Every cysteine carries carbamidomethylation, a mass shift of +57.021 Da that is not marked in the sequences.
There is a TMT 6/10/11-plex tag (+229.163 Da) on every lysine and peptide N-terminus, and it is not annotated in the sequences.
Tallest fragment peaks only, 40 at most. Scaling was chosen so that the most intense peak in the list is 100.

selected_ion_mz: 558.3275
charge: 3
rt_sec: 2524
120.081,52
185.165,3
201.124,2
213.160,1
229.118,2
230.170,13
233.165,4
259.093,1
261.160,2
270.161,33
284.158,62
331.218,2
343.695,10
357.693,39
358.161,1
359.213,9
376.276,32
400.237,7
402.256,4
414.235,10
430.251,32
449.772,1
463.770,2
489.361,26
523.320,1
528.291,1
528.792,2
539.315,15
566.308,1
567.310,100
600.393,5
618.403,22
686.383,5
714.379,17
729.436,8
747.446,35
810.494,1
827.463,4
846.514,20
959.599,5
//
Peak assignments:
120.081 F immonium
185.165 internal-LV-CO
201.124 internal-VE-CO
213.160 internal-LV
229.118 internal-VE
230.170 whole tag
233.165 internal-FL-CO
259.093 internal-EE
261.160 internal-FL
284.158 b3^2
331.218 a1
357.693 b4^2
358.161 internal-VEE
359.213 b1
376.276 y1
402.256 a2
414.235 b5^2
430.251 b2
463.770 b6^2
489.361 y2
528.291 b7^2
539.315 a3
567.310 b3
600.393 y3-H2O
618.403 y3
686.383 a4
714.379 b4
729.436 y4-H2O
747.446 y4
827.463 b5
846.514 y5
959.599 y6
Proposed peptide: EAHFLVEELK
Estimated probability: 0.99
Runners-up: n/a
PTMs: only the fixed ones
Precursor error: +0.3 ppm
Explained intensity: 90%
Bond coverage: 9 of 9
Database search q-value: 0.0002
Protein's organism: Mus musculus
Residues whose order the peaks leave open: none

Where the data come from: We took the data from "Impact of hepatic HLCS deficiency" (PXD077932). Derived from Mus musculus. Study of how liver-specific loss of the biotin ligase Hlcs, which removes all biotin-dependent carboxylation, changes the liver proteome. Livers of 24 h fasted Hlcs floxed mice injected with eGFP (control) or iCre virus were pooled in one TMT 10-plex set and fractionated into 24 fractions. Sample conditions: run type: fraction series; material: liver; genotype: Hlcs floxed; time: 24 h fasted; tmt mix: eGFP-injected control and iCre-injected Hlcs liver knockout; fraction: 1. The proteins underwent trypsin digestion. Tandem mass spectra were obtained on Orbitrap Fusion Lumos by means of HCD fragmentation.